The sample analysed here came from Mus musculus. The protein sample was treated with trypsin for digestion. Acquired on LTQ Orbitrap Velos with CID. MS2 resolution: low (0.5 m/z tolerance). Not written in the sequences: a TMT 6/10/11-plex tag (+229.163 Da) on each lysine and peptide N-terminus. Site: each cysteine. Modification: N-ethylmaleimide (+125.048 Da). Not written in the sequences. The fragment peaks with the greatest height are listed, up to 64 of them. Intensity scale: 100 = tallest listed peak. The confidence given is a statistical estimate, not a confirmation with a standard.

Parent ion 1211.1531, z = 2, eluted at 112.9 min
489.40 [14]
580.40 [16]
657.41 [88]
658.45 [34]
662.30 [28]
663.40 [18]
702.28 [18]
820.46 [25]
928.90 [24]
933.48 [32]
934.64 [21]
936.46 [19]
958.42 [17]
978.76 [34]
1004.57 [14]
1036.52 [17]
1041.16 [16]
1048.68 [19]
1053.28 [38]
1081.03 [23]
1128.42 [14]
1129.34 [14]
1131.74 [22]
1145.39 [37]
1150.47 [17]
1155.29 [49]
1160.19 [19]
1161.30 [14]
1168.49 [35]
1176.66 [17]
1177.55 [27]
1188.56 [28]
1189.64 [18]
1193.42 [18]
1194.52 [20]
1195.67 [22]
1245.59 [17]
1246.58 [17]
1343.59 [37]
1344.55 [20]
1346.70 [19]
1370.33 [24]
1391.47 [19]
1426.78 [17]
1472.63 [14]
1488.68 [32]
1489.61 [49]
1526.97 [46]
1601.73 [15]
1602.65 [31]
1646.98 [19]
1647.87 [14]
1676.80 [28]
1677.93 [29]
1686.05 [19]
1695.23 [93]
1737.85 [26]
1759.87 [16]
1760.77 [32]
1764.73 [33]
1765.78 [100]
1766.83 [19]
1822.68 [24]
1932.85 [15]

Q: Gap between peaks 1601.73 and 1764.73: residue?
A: With a residue mass of 163.06, tyrosine (Y) matches the gap of 163.00.

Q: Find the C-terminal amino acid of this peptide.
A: The residue is lysine (K).

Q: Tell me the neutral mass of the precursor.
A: 2420.292 Da, where the mass equals 2 times (m/z − 1.00728).

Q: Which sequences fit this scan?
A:
#1 FIGDLCNQQDLYPALK (99%)

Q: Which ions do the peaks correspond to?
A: 489.40 y2, 657.41 y4, 658.45 y4 isotope, 662.30 b4, 820.46 y5, 928.90 y13-H2O++, 933.48 y6, 934.64 y6 isotope, 1048.68 y7, 1176.66 y8, 1245.59 b8, 1246.58 b8 isotope, 1488.68 b10, 1601.73 b11, 1759.87 y12, 1764.73 b12, 1932.85 b14

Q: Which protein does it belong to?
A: Sterol-4-alpha-carboxylate 3-dehydrogenase, decarboxylating (Nsdhl, Q9R1J0), residues 70 to 85.

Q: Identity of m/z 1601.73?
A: The identity of the m/z 1601.73 peak is b11: the first 11 residues (FIGDLCNQQDL), charge 1+.

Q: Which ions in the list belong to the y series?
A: y2, y4, y5, y6, y7, y8 and y12.

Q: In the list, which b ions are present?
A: b4, b8, b10, b11, b12 and b14.